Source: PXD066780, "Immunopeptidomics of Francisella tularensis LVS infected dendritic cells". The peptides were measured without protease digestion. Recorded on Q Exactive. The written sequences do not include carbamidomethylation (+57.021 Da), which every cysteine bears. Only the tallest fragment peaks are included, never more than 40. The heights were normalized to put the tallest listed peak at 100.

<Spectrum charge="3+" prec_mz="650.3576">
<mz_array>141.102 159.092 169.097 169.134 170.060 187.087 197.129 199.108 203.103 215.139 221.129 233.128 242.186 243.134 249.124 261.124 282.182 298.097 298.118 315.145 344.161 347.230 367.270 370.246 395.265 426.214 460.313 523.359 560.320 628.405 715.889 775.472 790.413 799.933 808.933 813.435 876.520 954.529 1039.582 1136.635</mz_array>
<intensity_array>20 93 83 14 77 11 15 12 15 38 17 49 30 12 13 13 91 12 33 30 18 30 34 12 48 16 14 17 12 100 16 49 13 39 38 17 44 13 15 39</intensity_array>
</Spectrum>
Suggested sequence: WQKIQEPYTFPAILKS
Confidence: firm, 99%
Modified residues: none
Chemical formula: C94H141N21O24
Monoisotopic mass: 1948.0458 Da
Precursor mass error: +2.6 ppm
Intensity explained: 50%
Source protein: N-acetylglucosamine-6-sulfatase (Gns, Q8BFR4)
Location: 115-130
Organism: Mus musculus
Observed mass: 1948.051 Da
Ion assignments: 628.41 -> y6, 159.09 -> immonium W, 282.18 -> int(PAI), 775.47 -> y7, 395.27 -> int(PAIL), 876.52 -> y8, 1136.64 -> y10, 298.12 -> b2-NH3, 347.23 -> y3, 315.15 -> b2, 523.36 -> int(PAILK), 426.21 -> b3-NH3, 1039.58 -> y9, 460.31 -> y4, 370.25 -> int(QKI)